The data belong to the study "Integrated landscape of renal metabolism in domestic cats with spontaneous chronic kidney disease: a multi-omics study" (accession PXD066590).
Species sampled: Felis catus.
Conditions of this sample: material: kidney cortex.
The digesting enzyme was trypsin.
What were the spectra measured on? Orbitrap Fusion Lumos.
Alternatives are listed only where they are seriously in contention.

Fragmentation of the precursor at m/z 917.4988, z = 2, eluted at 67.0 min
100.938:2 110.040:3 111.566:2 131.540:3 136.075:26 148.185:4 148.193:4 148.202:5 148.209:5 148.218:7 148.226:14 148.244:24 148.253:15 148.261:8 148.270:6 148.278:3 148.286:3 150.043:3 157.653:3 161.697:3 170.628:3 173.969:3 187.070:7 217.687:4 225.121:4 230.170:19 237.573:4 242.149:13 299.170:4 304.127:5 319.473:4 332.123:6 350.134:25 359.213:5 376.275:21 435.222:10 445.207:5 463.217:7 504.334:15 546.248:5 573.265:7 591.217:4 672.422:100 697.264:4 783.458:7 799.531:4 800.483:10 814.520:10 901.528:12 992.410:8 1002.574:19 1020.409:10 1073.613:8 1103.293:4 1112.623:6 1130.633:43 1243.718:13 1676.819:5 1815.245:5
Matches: {"EGYLQIGATTQPAQK[TMT6plex]": "firm"}
PTMs: a TMT 6/10/11-plex tag on K15; Elemental formula: C78[13C]4H133N20[15N]O26; Error: -0.3 ppm; Matched intensity: 65%; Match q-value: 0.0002; Neutral mass: 1832.983 Da; Order not shown by the fragments: E1-G2, P12-A13
Fragment annotation:
ion	m/z
y1	376.28
y2	504.33
y4	672.42
y5	800.48
y6	901.53
y7	1002.57
y8	1073.61
y9	1130.63
y10	1243.72
b2	187.07
b3	350.13
b4	463.22
y5-NH3	783.46
y9-H2O	1112.62
b3-H2O	332.12
b4-H2O	445.21
b5-H2O	573.27
a4	435.22
LQ internal	242.15
QIG internal	299.17
imm. Y	136.08
cleaved tag	230.17